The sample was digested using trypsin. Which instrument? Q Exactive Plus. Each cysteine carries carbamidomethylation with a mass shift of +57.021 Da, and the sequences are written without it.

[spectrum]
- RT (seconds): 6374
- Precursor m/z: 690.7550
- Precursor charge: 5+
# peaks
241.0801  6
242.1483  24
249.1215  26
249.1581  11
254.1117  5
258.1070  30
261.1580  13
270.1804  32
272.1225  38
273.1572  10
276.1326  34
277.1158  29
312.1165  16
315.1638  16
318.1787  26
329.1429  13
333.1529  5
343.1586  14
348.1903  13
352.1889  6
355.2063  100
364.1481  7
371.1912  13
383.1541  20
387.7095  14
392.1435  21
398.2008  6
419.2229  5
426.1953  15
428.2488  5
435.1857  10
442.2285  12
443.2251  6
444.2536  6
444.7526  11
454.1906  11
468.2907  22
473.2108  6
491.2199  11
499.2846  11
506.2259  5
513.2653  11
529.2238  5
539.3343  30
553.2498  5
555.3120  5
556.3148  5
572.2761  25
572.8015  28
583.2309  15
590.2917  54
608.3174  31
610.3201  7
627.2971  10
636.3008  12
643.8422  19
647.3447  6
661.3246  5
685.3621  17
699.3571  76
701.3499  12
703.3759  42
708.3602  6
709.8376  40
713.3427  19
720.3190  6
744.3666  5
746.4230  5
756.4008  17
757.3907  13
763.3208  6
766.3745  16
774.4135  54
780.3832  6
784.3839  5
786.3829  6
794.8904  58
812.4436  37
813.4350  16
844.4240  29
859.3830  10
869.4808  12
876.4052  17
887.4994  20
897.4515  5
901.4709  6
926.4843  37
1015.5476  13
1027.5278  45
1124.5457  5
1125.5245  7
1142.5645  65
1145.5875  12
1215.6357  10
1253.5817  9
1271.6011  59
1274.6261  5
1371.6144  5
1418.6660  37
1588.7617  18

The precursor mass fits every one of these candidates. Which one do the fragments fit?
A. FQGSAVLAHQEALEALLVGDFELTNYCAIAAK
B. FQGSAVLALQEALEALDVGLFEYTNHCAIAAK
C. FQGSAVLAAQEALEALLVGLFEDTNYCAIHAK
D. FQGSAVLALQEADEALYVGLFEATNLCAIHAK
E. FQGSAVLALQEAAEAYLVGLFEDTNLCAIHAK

Pick E, FQGSAVLALQEAAEAYLVGLFEDTNLCAIHAK.

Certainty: 99%
Fragment annotation: 355.21 (y3), 468.29 (y4), 539.33 (y5), 699.36 (y6), 812.44 (y7), 926.48 (y8), 1027.53 (y9), 1142.56 (y10), 1271.60 (y11), 636.30 (y11 2+), 1418.67 (y12), 709.84 (y12 2+), 766.37 (y13 2+), 1588.76 (y14), 794.89 (y14 2+), 844.42 (y15 2+), 276.13 (b2), 333.15 (b3), 491.22 (b5), 590.29 (b6), 703.38 (b7), 774.41 (b8), 887.50 (b9), 1015.55 (b10), 1215.64 (b12), 1124.55 (y10-H2O), 1125.52 (y10-NH3), 1253.58 (y11-H2O), 627.30 (y11-H2O 2+), 786.38 (y14-NH3 2+), 473.21 (b5-H2O), 572.28 (b6-H2O), 685.36 (b7-H2O), 756.40 (b8-H2O), 757.39 (b8-NH3), 869.48 (b9-H2O), 242.15 (int LQ), 249.12 (int FE-CO), 254.11 (int EAA-H2O), 258.11 (int QE), 261.16 (int LF), 270.18 (int LVG), 272.12 (int EAA), 277.12 (int FE), 315.16 (int GSAV), 318.18 (int GLF), 329.14 (int QEA), 343.16 (int AAEA), 348.19 (int AYL), 364.15 (int EAY), 371.19 (int LQE), 392.14 (int FED), 435.19 (int AEAY), 442.23 (int ALQE)